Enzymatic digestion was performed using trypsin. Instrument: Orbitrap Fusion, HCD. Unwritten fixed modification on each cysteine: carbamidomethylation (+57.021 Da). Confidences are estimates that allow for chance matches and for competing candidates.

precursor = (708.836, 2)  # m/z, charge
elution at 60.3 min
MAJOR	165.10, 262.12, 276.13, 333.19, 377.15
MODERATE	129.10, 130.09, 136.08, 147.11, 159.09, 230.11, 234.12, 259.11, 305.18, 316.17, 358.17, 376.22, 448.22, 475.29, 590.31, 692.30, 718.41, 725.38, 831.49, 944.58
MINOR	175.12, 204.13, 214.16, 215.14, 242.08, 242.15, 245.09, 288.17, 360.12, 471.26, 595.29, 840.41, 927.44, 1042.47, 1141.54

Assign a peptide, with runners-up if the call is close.
FQVDSN[Deamidated]SYVATGK
Conf.: 0.99

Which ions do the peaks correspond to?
{"y1-H2O": 129.10, "y1-NH3": 130.09, "imm. Y": 136.08, "y1": 147.11, "y2": 204.13, "ATG internal": 230.11, "b2-NH3": 259.11, "b2": 276.13, "y3": 305.18, "b3-NH3": 358.17, "y4": 376.22, "y5": 475.29, "y7": 725.38, "y8": 840.41, "y9": 927.44, "y10": 1042.47, "y11": 1141.54}

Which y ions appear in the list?
y1, y2, y3, y4, y5, y7, y8, y9, y10 and y11.

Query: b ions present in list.
b2.